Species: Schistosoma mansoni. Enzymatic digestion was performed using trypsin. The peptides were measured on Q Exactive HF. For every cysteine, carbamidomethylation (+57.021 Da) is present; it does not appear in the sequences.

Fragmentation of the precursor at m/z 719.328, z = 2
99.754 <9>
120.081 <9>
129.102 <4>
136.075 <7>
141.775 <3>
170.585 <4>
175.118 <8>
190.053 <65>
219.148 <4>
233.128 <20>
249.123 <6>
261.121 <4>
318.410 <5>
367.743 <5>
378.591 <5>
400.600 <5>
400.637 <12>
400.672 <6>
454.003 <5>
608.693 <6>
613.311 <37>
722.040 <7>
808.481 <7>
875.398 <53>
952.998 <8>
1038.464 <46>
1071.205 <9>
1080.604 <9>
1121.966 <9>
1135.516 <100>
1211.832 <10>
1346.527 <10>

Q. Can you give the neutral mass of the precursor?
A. M = (m/z − 1.00728) × 2 = 1436.641 Da.

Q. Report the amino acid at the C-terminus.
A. Arginine, R.

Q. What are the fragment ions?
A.
* 120.081 = imm. F
* 136.075 = imm. Y
* 175.118 = y1
* 190.053 = b1
* 233.128 = int PY-CO
* 261.121 = int PY
* 613.311 = y4
* 875.398 = y6
* 1038.464 = y7
* 1135.516 = y8

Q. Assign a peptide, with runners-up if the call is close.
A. [Acetyl]-M[Oxidation]LPYFDYQFR
ID confidence: 0.99
Alternatives: n/a

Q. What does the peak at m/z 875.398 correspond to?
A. m/z 875.398: y6, the last 6 residues (FDYQFR), charge 1+.

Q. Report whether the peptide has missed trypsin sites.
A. No.